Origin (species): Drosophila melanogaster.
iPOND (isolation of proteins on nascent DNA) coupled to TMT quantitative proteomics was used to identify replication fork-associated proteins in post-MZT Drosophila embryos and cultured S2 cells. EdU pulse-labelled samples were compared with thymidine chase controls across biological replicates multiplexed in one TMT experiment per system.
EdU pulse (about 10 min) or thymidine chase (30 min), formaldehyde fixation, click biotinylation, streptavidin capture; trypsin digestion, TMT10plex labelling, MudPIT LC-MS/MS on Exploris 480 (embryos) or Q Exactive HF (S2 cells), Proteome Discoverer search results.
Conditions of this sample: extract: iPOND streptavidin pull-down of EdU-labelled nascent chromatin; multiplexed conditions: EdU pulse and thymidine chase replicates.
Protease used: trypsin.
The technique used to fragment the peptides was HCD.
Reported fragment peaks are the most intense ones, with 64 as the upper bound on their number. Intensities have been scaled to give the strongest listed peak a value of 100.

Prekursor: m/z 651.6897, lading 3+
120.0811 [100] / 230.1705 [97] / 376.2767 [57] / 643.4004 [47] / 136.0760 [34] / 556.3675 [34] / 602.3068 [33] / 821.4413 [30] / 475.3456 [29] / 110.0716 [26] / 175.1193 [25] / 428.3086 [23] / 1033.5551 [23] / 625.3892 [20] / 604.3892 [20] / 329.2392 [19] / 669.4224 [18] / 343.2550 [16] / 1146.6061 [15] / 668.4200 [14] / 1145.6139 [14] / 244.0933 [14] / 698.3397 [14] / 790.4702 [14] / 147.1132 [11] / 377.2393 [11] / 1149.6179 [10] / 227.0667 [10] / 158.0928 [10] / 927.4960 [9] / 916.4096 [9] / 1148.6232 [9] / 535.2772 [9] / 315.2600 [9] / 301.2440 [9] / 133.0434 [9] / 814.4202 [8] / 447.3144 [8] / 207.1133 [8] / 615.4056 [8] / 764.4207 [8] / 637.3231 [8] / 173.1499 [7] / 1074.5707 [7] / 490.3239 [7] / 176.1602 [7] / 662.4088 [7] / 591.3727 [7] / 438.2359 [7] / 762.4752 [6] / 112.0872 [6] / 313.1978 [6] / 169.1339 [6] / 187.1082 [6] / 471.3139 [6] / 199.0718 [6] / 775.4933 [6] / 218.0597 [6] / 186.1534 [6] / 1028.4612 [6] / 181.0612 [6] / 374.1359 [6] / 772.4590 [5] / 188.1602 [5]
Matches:
#1 (+229.16)-VVQSFQDVGC(+57.02)EVK(+229.16): confident, 99%
Explained intensity: 56%
Bond coverage: 11 of 12
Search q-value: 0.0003
From protein: NAD kinase 2, mitochondrial (Nadk2, A0A0B4KEG0)
Taxon: Drosophila melanogaster
Labelled peaks:
ion	m/z
y1	376.2767
y2	475.3456
y3	604.3892
y4	764.4207
y5	821.4413
b1	329.2392
b2	428.3086
b3	556.3675
b4	643.4004
b5	790.4702
b7	1033.5551
b4-H2O	625.3892
b5-H2O	772.4590
a1	301.2440
a4	615.4056
a5	762.4752
internal GC(+57.02)	218.0597
internal QD	244.0933
Imm-F	120.0811
Imm-C(cam)	133.0434
intact tag	230.1705